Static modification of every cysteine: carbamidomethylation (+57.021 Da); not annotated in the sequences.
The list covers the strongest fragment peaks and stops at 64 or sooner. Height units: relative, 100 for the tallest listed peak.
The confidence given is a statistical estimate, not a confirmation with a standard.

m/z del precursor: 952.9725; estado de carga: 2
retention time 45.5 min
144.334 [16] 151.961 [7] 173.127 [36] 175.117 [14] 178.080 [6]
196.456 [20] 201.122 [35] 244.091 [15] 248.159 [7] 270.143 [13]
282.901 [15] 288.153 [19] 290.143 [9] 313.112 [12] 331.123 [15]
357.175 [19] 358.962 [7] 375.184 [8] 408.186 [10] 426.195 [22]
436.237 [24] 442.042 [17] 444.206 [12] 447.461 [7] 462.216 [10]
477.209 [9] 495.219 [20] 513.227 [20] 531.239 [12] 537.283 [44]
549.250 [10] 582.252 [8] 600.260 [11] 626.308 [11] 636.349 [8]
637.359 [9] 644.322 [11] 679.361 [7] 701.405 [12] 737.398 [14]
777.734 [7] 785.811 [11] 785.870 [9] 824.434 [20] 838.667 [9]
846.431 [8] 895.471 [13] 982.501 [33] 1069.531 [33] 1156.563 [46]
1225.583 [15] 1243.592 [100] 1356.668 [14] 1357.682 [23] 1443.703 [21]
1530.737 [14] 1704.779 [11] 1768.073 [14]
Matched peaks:
y2 +TK	248.159
y4 +ST	436.237
y5 +T	537.283
y6 +V	636.349
y7 +T	737.398
y8 +S	824.434
y9 +A	895.471
y10 +S	982.501
y11 +S	1069.531
y12 +S	1156.563
y13 +S	1243.592
y14 +L	1356.668
y15 +S	1443.703
y16 +S	1530.737
b2 +SL	201.122
b3 +S	288.153
b4 +S	375.184
b5 +S	462.216
b6 +S	549.250
y13-H2O	1225.583
b3-H2O	270.143
b4-H2O	357.175
b5-H2O	444.206
b6-H2O	531.239
b7-H2O	644.322
a2	173.127
Interpretation: SLSSSSLSSSSASTVTSTTK (0.99)
Modifications: none; Elemental formula: C75H133N21O36; Calculated mass: 1903.9222 Da; Matched intensity: 60%; Species: Sparus aurata; Measured neutral mass: 1903.930 Da; Order taken from the database: S1-L2, S17-T18, T19-K20

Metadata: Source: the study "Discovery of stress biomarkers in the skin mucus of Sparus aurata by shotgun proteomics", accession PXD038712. The analysed material came from Sparus aurata. Sample conditions: material: skin mucus; treatment: hypoxia. Protein cleavage by trypsin. Tandem mass spectra were obtained on Q Exactive.